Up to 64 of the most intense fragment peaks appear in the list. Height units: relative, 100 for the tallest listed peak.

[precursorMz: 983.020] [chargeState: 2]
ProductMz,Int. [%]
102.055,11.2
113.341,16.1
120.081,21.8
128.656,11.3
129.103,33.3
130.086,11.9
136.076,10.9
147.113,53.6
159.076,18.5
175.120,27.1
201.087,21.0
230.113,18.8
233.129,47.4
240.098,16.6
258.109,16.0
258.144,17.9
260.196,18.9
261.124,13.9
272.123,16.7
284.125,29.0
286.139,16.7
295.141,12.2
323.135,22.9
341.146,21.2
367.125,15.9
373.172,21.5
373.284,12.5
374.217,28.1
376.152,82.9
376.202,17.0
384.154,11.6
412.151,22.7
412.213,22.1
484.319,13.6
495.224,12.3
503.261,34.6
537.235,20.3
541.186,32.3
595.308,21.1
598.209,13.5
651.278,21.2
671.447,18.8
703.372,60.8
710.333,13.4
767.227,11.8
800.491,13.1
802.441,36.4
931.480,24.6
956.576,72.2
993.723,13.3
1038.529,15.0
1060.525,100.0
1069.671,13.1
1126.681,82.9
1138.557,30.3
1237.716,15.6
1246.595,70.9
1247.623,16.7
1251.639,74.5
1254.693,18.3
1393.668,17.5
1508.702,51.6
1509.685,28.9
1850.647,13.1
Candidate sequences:
1) TSPYDFQGLGVEGLQILK (very high, 99%)
Modifications: none
Chemical formula: C90H141N21O28
Theoretical neutral mass: 1964.0255 Da
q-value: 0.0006
Protein match: Protein AroA(G) (aroA, P39912)
Protein positions: 158-175
Species: Bacillus subtilis
Stretches of unproven order: T1-P3, Y4-Q7, G10-V11, G13-Q15
Explained peaks:
y1 147.113
y2 260.196
y3 373.284
y6 671.447
y7 800.491
y9 956.576
y10 1069.671
y11 1126.681
b3 286.139
y1-H2O 129.103
y1-NH3 130.086
y4-NH3 484.319
y12-NH3 1237.716
a3 258.144
PYD internal 376.152
PYDFQ internal 651.278
imm E 102.055
imm F 120.081
imm Y 136.076

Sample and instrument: Biological source: Bacillus subtilis subsp. subtilis str. 168. Sample details: strain: 168. The protease here was trypsin. The experiment used Q Exactive as its mass spectrometer.